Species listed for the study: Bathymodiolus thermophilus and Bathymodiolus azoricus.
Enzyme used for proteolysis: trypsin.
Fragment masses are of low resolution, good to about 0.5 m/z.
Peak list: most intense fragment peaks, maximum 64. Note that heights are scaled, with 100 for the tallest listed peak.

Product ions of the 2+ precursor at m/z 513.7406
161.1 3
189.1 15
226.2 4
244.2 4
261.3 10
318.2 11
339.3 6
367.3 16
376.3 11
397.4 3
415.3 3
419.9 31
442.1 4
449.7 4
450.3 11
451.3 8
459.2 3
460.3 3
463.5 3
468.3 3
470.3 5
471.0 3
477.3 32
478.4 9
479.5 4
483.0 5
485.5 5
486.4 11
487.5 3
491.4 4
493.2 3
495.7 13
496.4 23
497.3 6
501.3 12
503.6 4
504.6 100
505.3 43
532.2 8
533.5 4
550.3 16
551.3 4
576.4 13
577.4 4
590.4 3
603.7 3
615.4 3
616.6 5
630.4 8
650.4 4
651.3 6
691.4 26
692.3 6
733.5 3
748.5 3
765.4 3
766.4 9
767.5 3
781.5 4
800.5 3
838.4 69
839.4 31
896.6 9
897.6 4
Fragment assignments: {"y2+ +NK": 261.3, "y3+ +D": 376.3, "y4+ +T": 477.3, "y5+ +V": 576.4, "y6+ +D": 691.4, "y7+ +F": 838.4, "y7++": 419.9, "y8++ +T": 470.3, "b2+ +ST": 189.1, "b4+ +FD": 451.3, "b5+ +V": 550.3, "b6+ +T": 651.3, "b7+ +D": 766.4, "y2-NH3+": 244.2, "y4-NH3+": 460.3, "b3-H2O+": 318.2, "b5-H2O+": 532.2, "a2+": 161.1, "prec-H2O++": 504.6, "y4+ 13C": 478.4, "b5+ 13C": 551.3, "y5+ 13C": 577.4, "y6+ 13C": 692.3, "b7+ 13C": 767.5, "y7+ 13C": 839.4}
Proposed sequence: STFDVTDNK
Estimated confidence: confident
Calculated mass: 1025.4666 Da
Error: +0.1 ppm
Neutral mass: 1025.467 Da
Residues the ladder does not order: N8-K9